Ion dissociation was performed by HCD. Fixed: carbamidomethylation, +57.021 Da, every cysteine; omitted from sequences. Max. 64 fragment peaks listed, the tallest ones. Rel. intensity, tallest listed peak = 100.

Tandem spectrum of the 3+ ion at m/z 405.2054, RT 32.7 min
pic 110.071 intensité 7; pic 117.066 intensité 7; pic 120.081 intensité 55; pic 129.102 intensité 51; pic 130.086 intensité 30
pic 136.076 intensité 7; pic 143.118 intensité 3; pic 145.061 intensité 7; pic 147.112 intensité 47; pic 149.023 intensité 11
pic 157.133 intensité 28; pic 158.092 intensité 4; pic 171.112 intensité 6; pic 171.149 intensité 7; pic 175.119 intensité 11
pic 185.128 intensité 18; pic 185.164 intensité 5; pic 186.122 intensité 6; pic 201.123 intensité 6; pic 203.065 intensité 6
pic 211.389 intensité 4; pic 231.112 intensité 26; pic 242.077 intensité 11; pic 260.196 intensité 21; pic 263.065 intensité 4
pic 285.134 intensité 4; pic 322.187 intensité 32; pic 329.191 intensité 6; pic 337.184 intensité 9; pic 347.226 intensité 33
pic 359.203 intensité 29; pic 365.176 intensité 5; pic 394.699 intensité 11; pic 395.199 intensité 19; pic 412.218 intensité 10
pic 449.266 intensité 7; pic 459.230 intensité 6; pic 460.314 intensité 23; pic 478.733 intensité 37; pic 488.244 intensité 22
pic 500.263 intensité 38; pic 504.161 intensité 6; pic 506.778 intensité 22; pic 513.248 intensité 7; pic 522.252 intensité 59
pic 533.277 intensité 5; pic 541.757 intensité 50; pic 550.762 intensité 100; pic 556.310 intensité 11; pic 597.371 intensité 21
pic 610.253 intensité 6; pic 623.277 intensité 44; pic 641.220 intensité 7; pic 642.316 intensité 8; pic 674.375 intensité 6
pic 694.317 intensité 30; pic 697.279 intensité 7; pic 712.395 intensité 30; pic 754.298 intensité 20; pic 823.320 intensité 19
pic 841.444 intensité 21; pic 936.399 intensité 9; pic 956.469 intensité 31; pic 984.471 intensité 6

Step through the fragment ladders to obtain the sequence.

Precursor record: m/z 405.2054 | charge 3+ | neutral mass 1212.594 Da.

y series, read from the C-terminus, beginning at water plus a proton (19.018):
y1 147.112: +128.094 = K
y2 260.196: +113.084 = L/I
y3 347.226: +87.030 = S
y4 460.314: +113.088 = L/I
y5 597.371: +137.057 = H
y6 712.395: +115.024 = D
y7 841.444: +129.049 = E
y8 956.469: +115.025 = D
Subtract the last y ion from the whole peptide (MH+): 257.13 = possibly A + W, or E + K, or R + T

b fragments, read from the N-terminus, starting with one proton (1.007):
b2 171.112: +170.105 = possibly A + V, or G + L/I
b ion 754.298: +583.186 = an open gap

Joining the ladders at b 171.112 and y 956.469: 87.03 = S

Partial sequence: <170.105>SDEDHLSLK. I and L are not distinguished.

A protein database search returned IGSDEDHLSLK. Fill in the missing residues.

170.105: IG, 170.106 by calculation
Peptide mass: 1212.599 Da (calculated).

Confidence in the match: confident, 99%
Peak labels: 147.112 = y1, 260.196 = y2, 347.226 = y3, 460.314 = y4, 597.371 = y5, 712.395 = y6, 841.444 = y7, 956.469 = y8, 478.733 = y8^2, 522.252 = y9^2, 550.762 = y10^2, 171.112 = b2, 754.298 = b7, 129.102 = y1-H2O, 130.086 = y1-NH3, 412.218 = y7-H2O^2, 513.248 = y9-H2O^2, 541.757 = y10-H2O^2, 936.399 = b9-H2O, 143.118 = a2, 117.066 = internal GS-CO, 145.061 = internal GS, 201.123 = internal LS, 203.065 = internal SD, 110.071 = immonium H